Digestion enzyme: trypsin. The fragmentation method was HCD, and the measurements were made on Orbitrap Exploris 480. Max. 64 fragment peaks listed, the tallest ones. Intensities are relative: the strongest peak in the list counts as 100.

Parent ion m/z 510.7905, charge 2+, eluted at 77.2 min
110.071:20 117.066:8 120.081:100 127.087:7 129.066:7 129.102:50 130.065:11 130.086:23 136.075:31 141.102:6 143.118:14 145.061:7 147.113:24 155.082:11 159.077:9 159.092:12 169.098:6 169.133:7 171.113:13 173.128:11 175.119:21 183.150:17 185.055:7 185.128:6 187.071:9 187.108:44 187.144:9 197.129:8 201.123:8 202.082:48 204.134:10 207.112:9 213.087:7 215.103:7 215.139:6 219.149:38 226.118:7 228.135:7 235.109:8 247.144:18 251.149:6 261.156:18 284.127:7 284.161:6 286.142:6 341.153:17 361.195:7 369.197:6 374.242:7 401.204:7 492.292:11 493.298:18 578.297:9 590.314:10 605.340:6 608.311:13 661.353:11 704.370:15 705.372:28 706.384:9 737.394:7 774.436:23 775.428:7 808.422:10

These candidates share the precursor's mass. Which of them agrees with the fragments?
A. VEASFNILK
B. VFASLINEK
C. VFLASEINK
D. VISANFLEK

Chosen: C (VFLASEINK). Matched b and y fragment ions: 1 for A, 3 for B, 7 for C and 3 for D.

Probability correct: 0.99
Explained peaks: 120.081 (imm F) | 129.102 (y1-H2O) | 130.086 (y1-NH3) | 147.113 (y1) | 219.149 (a2) | 247.144 (b2) | 261.156 (y2) | 374.242 (y3) | 401.204 (internal LASE) | 590.314 (y5) | 661.353 (y6) | 774.436 (y7)